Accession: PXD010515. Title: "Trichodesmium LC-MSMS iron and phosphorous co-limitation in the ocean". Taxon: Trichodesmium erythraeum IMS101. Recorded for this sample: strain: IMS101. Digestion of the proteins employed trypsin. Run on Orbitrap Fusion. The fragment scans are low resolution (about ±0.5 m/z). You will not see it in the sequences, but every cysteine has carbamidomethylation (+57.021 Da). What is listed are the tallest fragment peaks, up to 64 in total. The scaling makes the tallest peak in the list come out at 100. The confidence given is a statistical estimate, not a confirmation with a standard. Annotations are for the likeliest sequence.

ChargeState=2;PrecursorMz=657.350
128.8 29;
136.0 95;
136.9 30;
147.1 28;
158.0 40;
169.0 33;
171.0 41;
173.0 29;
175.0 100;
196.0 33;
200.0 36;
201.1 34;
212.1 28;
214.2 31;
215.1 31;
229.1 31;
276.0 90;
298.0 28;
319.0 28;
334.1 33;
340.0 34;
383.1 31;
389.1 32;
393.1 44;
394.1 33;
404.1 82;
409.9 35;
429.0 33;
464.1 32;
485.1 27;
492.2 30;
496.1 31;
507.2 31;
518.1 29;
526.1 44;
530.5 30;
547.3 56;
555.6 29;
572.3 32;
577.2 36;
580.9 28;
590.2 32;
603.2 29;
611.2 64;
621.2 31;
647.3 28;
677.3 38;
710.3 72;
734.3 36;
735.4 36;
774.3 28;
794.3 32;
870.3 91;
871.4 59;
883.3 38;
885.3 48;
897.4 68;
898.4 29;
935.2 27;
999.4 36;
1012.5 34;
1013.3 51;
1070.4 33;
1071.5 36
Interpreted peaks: 175.0 [y1 +R] | 677.3 [y5] | 734.3 [y6 +G] | 897.4 [y7 +Y] | 1012.5 [y8 +D] | 572.3 [y9(2+) +M] | 171.0 [b2 +LG] | 136.0 [imm Y] | 898.4 [y7+i]
Assignment: LGMDYGILLYR, probability 0.99
Chemical formula: C61H96N14O16S
Explained intensity: 18%
Backbone bonds with an ion: 6 of 10
Source protein: Uncharacterized protein (Tery_3953, Q10XP4)
Residues: 195-205
Taxon: Trichodesmium erythraeum
Observed mass: 1312.685 Da
Order taken from the database: L1-G2, I7-Y10